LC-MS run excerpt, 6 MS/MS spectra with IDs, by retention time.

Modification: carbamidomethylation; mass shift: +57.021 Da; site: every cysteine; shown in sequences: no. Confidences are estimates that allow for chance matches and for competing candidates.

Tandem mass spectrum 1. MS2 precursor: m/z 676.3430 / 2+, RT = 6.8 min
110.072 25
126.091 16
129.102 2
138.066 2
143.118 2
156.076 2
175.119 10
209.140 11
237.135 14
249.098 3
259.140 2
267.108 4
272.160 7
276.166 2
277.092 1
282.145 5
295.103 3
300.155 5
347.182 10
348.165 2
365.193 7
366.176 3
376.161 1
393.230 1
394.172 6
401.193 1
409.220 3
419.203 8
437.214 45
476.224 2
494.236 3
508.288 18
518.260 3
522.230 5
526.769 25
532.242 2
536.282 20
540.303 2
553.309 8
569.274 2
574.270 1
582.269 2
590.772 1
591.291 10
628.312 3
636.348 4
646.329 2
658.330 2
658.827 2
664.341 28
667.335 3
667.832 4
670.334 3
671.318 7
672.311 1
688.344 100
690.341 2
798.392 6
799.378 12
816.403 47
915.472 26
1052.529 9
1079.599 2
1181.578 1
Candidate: K[Acetyl]EHVQPPSMTR
Estimated probability: 99%
Fragment annotation: 688.344: y6 | 816.403: y7 | 437.214: b3 | 664.341: b5 | 915.472: y8 | 526.769: y9++ | 110.072: imm H | 536.282: b4 | 508.288: a4 | 126.091: imm K(ac)-NH3 | 237.135: HV internal | 799.378: y7-NH3 | 209.140: HV-CO internal | 591.291: y5 | 175.119: y1 | 1052.529: y9 | 419.203: b3-H2O | 365.193: HVQ internal | 671.318: y6-NH3 | 272.160: a2 | 798.392: y7-H2O | 300.155: b2 | 282.145: b2-H2O | 667.832: prec-NH3++ | 267.108: EH internal | 636.348: a5 | 494.236: y4 | 518.260: y9-NH3++ | 409.220: a3 | 366.176: EHV internal | 670.334: y6-H2O | 667.335: prec-H2O++ | 249.098: EH-H2O internal | 143.118: a1 | 476.224: y4-H2O | 348.165: EHV-H2O internal | 276.166: y2 | 646.329: b5-H2O | 259.140: y2-NH3 | 1181.578: y10 | 574.270: y5-NH3

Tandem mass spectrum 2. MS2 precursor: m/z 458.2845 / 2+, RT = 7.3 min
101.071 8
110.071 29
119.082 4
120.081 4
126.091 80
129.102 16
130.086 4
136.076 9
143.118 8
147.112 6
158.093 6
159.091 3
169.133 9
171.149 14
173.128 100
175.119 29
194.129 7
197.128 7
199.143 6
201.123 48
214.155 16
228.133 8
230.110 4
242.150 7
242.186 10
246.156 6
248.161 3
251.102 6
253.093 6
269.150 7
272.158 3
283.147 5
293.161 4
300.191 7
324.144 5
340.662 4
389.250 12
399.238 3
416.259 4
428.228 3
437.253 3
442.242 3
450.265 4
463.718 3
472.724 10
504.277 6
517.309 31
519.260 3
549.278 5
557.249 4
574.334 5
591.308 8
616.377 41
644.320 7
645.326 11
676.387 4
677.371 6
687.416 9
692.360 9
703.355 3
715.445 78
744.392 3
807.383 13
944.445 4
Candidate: TVVVTK[Acetyl]AR
Estimated probability: 95%
Fragment annotation: 173.128: a2 | 126.091: imm K(ac)-NH3 | 715.445: y6 | 201.123: b2 | 616.377: y5 | 517.309: y4 | 175.119: y1 | 214.155: K[Acetyl]A-CO internal | 171.149: VV-CO internal | 143.118: imm K(ac) | 242.150: K[Acetyl]A internal | 300.191: b3 | 199.143: VV internal | 158.093: y1-NH3 | 246.156: y2 | 416.259: y3 | 272.158: TK[Acetyl] internal | 399.238: y3-NH3

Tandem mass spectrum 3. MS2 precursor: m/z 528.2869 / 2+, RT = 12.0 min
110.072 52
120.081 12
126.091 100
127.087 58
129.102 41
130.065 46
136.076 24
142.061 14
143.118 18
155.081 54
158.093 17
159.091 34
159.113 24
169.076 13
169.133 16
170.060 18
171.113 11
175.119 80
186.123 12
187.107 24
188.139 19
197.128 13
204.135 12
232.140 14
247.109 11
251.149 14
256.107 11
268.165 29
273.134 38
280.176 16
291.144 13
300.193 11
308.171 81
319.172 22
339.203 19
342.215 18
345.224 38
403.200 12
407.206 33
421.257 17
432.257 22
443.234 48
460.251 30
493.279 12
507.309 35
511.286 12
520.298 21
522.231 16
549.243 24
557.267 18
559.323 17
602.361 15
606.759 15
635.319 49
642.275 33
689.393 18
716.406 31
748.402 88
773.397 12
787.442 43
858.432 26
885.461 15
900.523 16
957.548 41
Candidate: K[Acetyl]HLLDMTR
Estimated probability: 99%
Fragment annotation: 126.091: imm K(ac)-NH3 | 748.402: y6 | 308.171: b2 | 175.119: y1 | 110.072: imm H | 635.319: y5 | 443.234: y7++ | 407.206: y3 | 143.118: a1 | 421.257: b3 | 158.093: y1-NH3 | 280.176: a2 | 522.231: y4 | 885.461: y7 | 291.144: b2-NH3

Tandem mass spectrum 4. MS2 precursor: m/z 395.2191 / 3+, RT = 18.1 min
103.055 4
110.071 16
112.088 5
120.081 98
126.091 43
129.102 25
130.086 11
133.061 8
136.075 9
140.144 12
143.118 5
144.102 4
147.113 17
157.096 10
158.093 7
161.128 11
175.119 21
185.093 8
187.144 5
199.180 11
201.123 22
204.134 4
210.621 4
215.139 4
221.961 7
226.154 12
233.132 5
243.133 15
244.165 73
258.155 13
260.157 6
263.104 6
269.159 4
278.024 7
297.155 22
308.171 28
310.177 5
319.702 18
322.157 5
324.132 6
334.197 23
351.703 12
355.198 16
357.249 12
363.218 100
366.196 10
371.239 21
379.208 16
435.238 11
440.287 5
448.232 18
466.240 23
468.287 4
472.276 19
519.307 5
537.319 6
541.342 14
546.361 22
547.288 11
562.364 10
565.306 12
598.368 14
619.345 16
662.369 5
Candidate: K[Acetyl]HASVFDLPK
Estimated probability: 99%
Fragment annotation: 120.081: imm F | 244.165: y2 | 126.091: imm K(ac)-NH3 | 308.171: b2 | 129.102: y1-H2O | 466.240: b4 | 472.276: y4 | 448.232: b4-H2O | 147.113: y1 | 110.071: imm H | 379.208: b3 | 619.345: y5 | 226.154: y2-H2O | 565.306: b5 | 357.249: y3 | 130.086: y1-NH3 | 310.177: y5++ | 143.118: a1

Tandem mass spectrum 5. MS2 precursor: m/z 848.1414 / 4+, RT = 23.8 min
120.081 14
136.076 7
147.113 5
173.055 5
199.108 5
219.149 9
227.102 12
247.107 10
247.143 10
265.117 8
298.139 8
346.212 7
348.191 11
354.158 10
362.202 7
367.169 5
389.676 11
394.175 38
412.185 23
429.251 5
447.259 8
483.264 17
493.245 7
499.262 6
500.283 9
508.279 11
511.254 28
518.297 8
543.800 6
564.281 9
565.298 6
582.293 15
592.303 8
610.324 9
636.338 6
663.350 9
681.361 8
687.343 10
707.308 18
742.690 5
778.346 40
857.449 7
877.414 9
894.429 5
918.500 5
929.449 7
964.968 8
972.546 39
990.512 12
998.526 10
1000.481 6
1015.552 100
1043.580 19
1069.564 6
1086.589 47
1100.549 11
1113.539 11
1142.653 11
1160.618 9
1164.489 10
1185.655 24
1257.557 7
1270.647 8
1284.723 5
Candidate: THGAGPADAVGDDPEAAAMEQQGLGWK[Acetyl]STHGTGK
Estimated probability: 90%
Fragment annotation: 778.346: b9 | 707.308: b8 | 582.293: y6-H2O | 389.676: b9++ | 1113.539: y21++ | 1100.549: y10 | 1164.489: b13 | 354.158: b8++ | 687.343: y7 | 877.414: b10 | 964.968: y18++ | 298.139: PEA internal | 1270.647: y12 | 929.449: y17++ | 362.202: y4 | 857.449: y8 | 1000.481: y19++ | 499.262: y5 | 742.690: y21+++ | 147.113: y1 | 367.169: b4

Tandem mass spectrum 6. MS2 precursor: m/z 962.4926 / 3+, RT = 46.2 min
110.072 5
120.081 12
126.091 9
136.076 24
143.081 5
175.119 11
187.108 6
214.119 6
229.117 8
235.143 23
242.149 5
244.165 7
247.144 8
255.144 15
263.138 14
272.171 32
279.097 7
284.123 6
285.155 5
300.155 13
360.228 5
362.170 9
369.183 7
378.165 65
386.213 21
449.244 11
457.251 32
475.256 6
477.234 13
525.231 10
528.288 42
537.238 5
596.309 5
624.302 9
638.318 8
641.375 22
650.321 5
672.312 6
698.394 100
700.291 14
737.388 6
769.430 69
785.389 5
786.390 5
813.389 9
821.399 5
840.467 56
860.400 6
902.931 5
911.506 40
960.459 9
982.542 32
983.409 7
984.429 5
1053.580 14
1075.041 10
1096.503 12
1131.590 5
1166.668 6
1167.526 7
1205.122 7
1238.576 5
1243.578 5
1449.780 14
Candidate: VYDVFLGGK[Acetyl]DHYPADLAAAAAGLAANPR
Estimated probability: 99%
Fragment annotation: 698.394: y7 | 769.430: y8 | 378.165: b3 | 840.467: y9 | 528.288: y5 | 911.506: y10 | 982.542: y11 | 272.171: y2 | 457.251: y4 | 136.076: imm Y | 235.143: a2 | 641.375: y6 | 386.213: y3 | 255.144: y2-NH3 | 263.138: b2 | 1449.780: y16 | 1053.580: y12 | 477.234: b4 | 300.155: ADL internal | 120.081: imm F | 175.119: y1 | 525.231: YDVF internal | 1075.041: y22++ | 362.170: DVF internal | 126.091: imm K(ac)-NH3 | 624.302: b5 | 247.144: VF internal | 229.117: DL internal | 279.097: YD internal | 369.183: y3-NH3 | 1205.122: y24++ | 284.123: PAD internal | 214.119: AAA internal | 737.388: b6 | 860.400: b15++ | 1166.668: y13 | 475.256: DVFL internal | 110.072: imm H | 360.228: VFL internal | 143.081: AA internal | 1131.590: y23++ | 285.155: GGK[Acetyl] internal | 242.149: AGL internal | 596.309: a5

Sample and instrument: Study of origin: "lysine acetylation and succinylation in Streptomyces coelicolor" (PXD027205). The sample originates from Streptomyces coelicolor. Sample details: strain: M145; material: mycelium cells; medium: TSB with 50 mM glucose; time: log phase, 2 days. Proteolysis: trypsin. MS2 spectra: HCD, acquired on Q Exactive HF-X.